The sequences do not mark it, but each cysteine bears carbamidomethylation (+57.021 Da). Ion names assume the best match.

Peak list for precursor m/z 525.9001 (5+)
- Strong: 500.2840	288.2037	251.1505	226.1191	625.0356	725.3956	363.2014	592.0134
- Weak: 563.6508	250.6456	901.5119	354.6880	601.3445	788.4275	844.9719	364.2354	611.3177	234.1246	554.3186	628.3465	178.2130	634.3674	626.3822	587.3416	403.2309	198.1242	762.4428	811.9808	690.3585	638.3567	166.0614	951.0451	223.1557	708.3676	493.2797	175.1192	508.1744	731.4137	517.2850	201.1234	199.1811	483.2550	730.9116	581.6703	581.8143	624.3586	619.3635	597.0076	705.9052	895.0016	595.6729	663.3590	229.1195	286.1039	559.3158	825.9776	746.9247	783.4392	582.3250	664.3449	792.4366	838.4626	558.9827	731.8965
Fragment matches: y1 +R (175.1192), y2 +L (288.2037), y3 +D (403.2309), y4 +P (500.2840), y4++ (250.6456), y5 +Q (628.3465), y6 +P (725.3956), y6++ (363.2014), b2 +LH (251.1505), b3 +L (364.2354), b4 +E (493.2797), b6 +GN (664.3449), b7 +K (792.4366), b10++ +LQE (581.8143), b11++ +L (638.3567), b13++ +GK (730.9116), b14++ +D (788.4275), b15++ +L (844.9719), b15+++ (563.6508), b16++ +L (901.5119), b16+++ (601.3445), b17++ +V (951.0451), b17+++ (634.3674), y4-NH3 (483.2550), y5-NH3 (611.3177), y6-NH3 (708.3676), y6-NH3++ (354.6880), a2 (223.1557), int. PQ-CO (198.1242), int. DL-CO (201.1234), int. PQ (226.1191), int. DL (229.1195), b13++ isotope (731.4137)
Possible peptides:
  LHLEGNKLQELGKDLLVPQPDLR	confident, 99%
Modifications: none
Molecular formula: C117H197N33O35
Precursor error: -0.3 ppm
Explained intensity: 73%
Bond coverage: 17 of 22

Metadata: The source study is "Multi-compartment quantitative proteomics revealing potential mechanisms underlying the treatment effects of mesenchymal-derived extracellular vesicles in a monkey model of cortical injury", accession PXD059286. The sample was prepared from Macaca mulatta. Conditions of this sample: material: depleted plasma; health: cortical injury of primary motor cortex; time: 14 days after injury (before second infusion). Protease for the digest: trypsin. MS2 spectra: HCD, acquired on Orbitrap Fusion Lumos.